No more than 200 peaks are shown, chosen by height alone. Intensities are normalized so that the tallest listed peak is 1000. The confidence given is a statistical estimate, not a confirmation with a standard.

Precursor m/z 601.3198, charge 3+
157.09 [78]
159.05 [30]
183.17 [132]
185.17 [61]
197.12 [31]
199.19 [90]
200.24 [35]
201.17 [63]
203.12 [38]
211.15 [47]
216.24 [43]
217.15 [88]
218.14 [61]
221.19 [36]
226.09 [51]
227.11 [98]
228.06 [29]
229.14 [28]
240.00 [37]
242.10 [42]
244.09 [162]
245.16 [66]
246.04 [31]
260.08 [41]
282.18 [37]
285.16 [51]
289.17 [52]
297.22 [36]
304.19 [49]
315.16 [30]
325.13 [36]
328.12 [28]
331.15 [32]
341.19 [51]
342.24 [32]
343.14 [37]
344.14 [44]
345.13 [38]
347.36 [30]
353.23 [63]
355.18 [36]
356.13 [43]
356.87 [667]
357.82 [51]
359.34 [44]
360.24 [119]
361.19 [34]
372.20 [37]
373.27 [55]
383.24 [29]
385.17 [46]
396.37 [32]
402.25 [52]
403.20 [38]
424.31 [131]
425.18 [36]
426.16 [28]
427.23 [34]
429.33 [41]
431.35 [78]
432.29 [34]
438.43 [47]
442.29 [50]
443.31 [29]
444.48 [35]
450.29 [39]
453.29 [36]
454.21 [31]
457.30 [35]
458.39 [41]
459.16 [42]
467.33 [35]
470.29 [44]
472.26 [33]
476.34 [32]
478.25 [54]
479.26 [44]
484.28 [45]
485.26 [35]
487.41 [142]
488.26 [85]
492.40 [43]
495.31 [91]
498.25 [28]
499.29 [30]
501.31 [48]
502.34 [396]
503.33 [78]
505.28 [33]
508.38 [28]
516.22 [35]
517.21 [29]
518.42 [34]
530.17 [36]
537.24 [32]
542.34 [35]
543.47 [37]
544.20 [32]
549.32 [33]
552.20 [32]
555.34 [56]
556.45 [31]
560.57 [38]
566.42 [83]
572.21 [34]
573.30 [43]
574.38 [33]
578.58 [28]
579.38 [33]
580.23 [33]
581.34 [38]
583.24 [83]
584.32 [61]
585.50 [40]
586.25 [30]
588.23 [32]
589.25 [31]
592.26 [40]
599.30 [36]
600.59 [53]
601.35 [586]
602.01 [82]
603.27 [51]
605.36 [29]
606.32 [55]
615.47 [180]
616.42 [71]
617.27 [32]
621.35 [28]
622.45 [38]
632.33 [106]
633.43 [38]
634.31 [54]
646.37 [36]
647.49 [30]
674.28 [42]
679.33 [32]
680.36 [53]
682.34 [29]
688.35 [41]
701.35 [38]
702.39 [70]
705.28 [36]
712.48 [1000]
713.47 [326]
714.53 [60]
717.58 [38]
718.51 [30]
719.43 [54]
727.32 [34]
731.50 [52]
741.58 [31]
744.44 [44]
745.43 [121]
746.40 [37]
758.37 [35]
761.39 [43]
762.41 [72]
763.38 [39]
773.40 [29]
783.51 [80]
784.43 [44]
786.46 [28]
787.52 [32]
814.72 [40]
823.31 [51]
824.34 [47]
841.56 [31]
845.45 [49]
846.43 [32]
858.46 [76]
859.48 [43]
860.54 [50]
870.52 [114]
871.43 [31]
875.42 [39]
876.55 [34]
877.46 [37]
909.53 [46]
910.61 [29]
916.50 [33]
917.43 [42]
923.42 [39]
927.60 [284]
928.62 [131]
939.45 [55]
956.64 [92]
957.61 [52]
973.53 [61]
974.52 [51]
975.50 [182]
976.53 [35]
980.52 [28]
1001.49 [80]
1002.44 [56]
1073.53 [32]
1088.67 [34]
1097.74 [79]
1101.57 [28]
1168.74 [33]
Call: GVFSNEAGLGSAPIAAAAAK - 99%
Chemical formula: C79H128N22O26 | Share of listed intensity explained: 32% | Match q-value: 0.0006 | Residues whose order the peaks leave open: G1-V2, S4-N5, A7-G8, A17-K20
Fragment assignments:
ion	m/z
b(2)	157.09
b(3)	304.19
y(8)++	356.87
y(4)	360.24
y(4) isotope	361.19
y(6)	502.34
y(6) isotope	503.33
b(5)	505.28
y(7)	615.47
y(7) isotope	616.42
b(6)	634.31
y(8)	712.48
y(8) isotope	713.47
b(8)-NH3	745.43
b(8)-NH3 isotope	746.40
b(8)	762.41
b(8) isotope	763.38
y(9)	783.51
y(9) isotope	784.43
y(10)	870.52
y(10) isotope	871.43
b(9)	875.42
y(11)	927.60
y(11) isotope	928.62
y(14)	1168.74

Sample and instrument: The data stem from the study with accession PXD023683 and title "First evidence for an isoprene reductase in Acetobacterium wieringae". Sample conditions: organism: enrichment culture (Acetobacterium wieringae and Comamonas sp.); material: cells; medium: H2/bicarbonate minimal medium; treatment: isoprene; time: 10 days. The protease here was trypsin. Note that the data were acquired on Orbitrap Fusion Lumos with HCD fragmentation. Fragment tolerance: 0.5 m/z.